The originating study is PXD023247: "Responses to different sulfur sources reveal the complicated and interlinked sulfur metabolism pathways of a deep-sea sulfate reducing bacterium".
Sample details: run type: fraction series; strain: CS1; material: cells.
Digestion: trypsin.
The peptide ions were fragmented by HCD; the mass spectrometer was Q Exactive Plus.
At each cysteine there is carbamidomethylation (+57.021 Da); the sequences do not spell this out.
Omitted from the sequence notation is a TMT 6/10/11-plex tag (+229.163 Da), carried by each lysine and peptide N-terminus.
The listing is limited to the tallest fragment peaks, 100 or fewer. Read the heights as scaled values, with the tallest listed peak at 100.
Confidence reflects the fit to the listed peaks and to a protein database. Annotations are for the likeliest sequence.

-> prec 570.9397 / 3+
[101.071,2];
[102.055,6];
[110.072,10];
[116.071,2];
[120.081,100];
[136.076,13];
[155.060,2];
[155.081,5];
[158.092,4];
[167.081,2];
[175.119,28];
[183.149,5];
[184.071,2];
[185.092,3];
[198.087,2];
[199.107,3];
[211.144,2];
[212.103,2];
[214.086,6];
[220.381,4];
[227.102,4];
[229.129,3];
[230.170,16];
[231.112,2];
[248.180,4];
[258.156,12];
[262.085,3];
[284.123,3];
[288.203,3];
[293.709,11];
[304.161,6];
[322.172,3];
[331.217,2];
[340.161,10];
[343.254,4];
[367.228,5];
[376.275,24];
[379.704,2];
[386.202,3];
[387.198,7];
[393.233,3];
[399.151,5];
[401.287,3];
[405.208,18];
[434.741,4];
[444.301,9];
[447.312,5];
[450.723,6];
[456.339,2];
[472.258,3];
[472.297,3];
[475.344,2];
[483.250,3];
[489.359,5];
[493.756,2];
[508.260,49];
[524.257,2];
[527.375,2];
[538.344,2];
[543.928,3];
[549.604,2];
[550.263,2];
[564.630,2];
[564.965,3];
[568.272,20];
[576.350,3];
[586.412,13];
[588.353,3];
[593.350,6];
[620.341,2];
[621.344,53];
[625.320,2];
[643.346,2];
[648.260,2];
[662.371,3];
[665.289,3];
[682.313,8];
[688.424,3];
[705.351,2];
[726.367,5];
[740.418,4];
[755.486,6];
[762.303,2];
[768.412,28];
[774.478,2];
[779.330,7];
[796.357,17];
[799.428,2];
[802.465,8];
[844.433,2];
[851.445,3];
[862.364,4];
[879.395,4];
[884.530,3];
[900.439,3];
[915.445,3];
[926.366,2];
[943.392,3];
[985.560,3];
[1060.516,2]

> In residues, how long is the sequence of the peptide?
It has 11 residues.

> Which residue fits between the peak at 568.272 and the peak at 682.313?
Gap 114.041: asparagine (N), residue mass 114.043.

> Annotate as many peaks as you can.
y1 +R (175.12), y2 +E (304.16), y3 +T (405.21), y4 +Y (568.27), y5 +N (682.31), y6 +N (796.36), y7 +M[Oxidation] (943.39), b1 +Y (393.23), b2 +D (508.26), b3 +I (621.34), b4 +F (768.41), b5 +M[Oxidation] (915.45), y1-NH3 (158.09), y3-H2O (387.20), y4-H2O (550.26), y5-NH3 (665.29), y6-NH3 (779.33), y7-CH4SO (879.40), y7-NH3 (926.37), b5-CH4SO (851.45), a3 (593.35), a4 (740.42), p-CH4SO³⁺ (549.60), int. M[Oxidation]N (262.09), imm E (102.06), imm F (120.08), imm Y (136.08), whole tag (230.17)

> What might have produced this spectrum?
YDIFM[Oxidation]NNYTER, 99%

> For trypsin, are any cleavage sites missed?
No missed cleavages.

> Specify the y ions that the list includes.
y1, y2, y3, y4, y5, y6 and y7.